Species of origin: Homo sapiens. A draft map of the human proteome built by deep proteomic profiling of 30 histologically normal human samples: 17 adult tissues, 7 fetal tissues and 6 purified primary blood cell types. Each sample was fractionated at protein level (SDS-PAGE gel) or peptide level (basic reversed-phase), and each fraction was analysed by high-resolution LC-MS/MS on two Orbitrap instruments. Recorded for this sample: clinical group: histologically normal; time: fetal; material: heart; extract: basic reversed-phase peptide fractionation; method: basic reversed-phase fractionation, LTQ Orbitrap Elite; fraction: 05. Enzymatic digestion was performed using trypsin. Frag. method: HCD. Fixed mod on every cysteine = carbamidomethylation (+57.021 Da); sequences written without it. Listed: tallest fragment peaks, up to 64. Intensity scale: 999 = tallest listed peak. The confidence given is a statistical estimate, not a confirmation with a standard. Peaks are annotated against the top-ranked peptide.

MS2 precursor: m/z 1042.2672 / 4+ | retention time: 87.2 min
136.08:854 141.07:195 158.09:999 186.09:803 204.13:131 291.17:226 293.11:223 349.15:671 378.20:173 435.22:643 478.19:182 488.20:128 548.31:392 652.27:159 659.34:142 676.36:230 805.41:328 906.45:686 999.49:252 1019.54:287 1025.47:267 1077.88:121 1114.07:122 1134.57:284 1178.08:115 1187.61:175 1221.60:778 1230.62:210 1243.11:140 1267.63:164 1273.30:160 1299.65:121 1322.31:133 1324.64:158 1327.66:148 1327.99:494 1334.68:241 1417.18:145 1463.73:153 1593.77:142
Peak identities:
y2 +GK: 204.13
y3 +S: 291.17
y4 +S: 378.20
y5 +G: 435.22
y6 +L: 548.31
y7 +Q: 676.36
y8 +E: 805.41
y9 +T: 906.45
y10 +L: 1019.54
y11 +D: 1134.57
y12 +S: 1221.60
y13 +I: 1334.68
y14 +E: 1463.73
y33(3+): 1273.30
y34(3+) +Y: 1327.66
b2 +NA: 186.09
b3 +Y: 349.15
b4 +E: 478.19
y7-NH3: 659.34
a2: 158.09
internal-YE: 293.11
immonium Y: 136.08
y34(3+)+i: 1327.99
Possible identities:
* NAYEESLEHLETFKRENKNLQEEISDLTEQLGSSGK	strong
Molecular formula: C177H281N49O67 | Calculated monoisotopic mass: 4165.0087 Da | Error: +7.4 ppm | Backbone bonds with an ion: 16 of 35 | Source protein: Myosin-7 (MYH7, P12883) | Residues: 1486-1521 | Protein's organism: Homo sapiens | Precursor neutral mass: 4165.040 Da | Stretches of unproven order: N1-A2, E5-E22, G35-K36